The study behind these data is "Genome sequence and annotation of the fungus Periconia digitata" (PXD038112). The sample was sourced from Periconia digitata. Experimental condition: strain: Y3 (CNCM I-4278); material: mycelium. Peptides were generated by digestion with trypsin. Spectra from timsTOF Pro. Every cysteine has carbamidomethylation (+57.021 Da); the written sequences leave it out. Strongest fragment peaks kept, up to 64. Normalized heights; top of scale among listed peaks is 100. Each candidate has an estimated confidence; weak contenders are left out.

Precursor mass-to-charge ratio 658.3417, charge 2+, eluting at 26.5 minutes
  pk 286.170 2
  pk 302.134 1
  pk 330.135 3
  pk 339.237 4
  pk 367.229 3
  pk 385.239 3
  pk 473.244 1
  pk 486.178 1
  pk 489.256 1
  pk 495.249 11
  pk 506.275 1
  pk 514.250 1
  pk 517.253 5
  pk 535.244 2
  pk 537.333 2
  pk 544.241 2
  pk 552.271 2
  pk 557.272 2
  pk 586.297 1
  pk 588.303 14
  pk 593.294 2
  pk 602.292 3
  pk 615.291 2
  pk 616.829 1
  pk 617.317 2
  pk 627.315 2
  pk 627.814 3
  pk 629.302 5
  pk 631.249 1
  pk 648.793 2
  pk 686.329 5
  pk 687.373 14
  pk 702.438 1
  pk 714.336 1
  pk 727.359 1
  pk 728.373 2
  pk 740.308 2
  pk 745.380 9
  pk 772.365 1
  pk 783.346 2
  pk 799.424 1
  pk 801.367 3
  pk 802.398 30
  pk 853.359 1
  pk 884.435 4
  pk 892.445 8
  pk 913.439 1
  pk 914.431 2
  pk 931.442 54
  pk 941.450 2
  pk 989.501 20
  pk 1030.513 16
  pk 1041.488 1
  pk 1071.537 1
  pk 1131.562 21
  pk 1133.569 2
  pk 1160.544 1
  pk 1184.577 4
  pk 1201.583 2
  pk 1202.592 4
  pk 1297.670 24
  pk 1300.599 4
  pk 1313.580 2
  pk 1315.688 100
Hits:
1) LATVEDVADQVR 99%
PTMs: none | Formula: C55H94N16O21 | Calculated monoisotopic mass: 1314.6779 Da | Protein match: Granaticin polyketide synthase ketoacyl reductase 2 (PDIGIT_LOCUS7689, A0A9W4XRA1) | Position in protein: 221-232 | Taxon: Periconia digitata | Neutral mass: 1314.669 Da
Peak assignments: 286.170 -> b3, 367.229 -> b4-H2O, 385.239 -> b4, 557.272 -> y10-H2O^2, 588.303 -> y5, 593.294 -> y11-NH3^2, 629.302 -> b6, 687.373 -> y6, 728.373 -> b7, 799.424 -> b8, 802.398 -> y7, 913.439 -> y8-H2O, 914.431 -> b9, 931.442 -> y8, 1030.513 -> y9, 1131.562 -> y10, 1184.577 -> y11-H2O, 1202.592 -> y11